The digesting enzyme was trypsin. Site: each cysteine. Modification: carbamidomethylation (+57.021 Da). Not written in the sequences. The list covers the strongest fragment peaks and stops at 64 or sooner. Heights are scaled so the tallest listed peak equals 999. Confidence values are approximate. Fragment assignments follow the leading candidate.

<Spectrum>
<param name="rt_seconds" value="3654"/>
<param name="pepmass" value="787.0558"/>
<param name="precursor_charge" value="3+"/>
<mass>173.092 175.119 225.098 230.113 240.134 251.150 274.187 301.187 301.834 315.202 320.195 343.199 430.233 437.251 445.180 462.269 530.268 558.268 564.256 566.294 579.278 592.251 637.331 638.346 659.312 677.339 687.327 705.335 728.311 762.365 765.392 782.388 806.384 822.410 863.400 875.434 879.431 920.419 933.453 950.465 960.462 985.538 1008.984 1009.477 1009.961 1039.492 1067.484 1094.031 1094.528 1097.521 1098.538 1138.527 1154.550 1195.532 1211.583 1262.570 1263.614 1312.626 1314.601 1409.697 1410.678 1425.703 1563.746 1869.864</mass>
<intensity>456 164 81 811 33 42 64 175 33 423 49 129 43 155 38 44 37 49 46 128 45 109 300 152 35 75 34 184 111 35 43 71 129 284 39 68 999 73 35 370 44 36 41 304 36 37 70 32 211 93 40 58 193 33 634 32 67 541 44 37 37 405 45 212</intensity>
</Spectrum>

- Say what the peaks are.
  175.12 = y1, 274.19 = y2, 437.25 = y3, 566.29 = y4, 637.33 = y5, 765.39 = y6, 822.41 = y7, 879.43 = y8, 950.47 = y9, 1097.52 = y10, 1154.55 = y11, 1211.58 = y12, 1312.63 = y13, 1425.70 = y14, 1869.86 = y18, 1008.98 = y19(2+), 1094.03 = y21(2+), 173.09 = b2, 230.11 = b3, 343.20 = b4, 1409.70 = b14, 705.34 = b14(2+), 933.45 = y9-NH3, 315.20 = a4, 225.10 = internal SH, 251.15 = internal HL, 445.18 = internal GYSH

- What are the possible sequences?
  1. TAGIFGYSHLTGGFAGGQAEYVR	99%

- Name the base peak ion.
  What appears at m/z 879.431 is y8, namely the last 8 residues (GGQAEYVR), charge 1+.